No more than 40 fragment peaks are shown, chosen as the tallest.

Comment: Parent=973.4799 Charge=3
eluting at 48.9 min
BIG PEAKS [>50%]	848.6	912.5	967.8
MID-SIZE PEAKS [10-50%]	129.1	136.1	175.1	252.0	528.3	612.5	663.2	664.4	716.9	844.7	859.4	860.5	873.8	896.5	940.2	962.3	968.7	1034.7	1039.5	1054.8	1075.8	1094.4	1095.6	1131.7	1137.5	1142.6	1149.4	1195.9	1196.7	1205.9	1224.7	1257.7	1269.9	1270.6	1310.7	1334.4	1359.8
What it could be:
1. HNKELQTMLKPGGQVDGDEALEFYAK [0.99]
Molecular formula: C128H200N34O42S
Calculated monoisotopic mass: 2917.4280 Da
Precursor error: -3.5 ppm
Explained intensity: 56%
Cleavages seen: 11 of 25
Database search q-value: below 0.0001
Species: Mus musculus
Measured neutral mass: 2917.418 Da
Stretches of unproven order: H1-N2, K3-E4, Q6-T7, M8-L9, P11-V15, G17-E19, A20-L21, F23-K26
Fragment matches:
  967.8 parent-H2O 3+
  912.5 y17 2+
  848.6 y16 2+
  129.1 y1-H2O
  1334.4 y24 2+
  1269.9 b23 2+ or y23 2+
  252.0 b2
  1095.6 b9
  1205.9 y22 2+
  1131.7 b21 2+
  1039.5 b19 2+
  1034.7 y19 2+
  612.5 b10 2+
  1149.4 y21 2+
  1195.9 b22 2+
  136.1 immonium Y
  1142.6 y10
  1359.8 b12-H2O
  1257.7 y11
  528.3 y4

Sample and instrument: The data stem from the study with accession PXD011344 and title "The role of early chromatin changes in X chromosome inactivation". Species of origin: Mus musculus. Recorded for this sample: strain: TX1072 female embryonic stem cell line or derived clone; material: embryonic stem cell nuclear extract; extract: anti-FLAG immunoprecipitation, on-bead digest. The digest was prepared with trypsin. Spectra from Orbitrap Fusion, fragmentation method HCD. The fragment scans are low resolution (about ±0.5 m/z).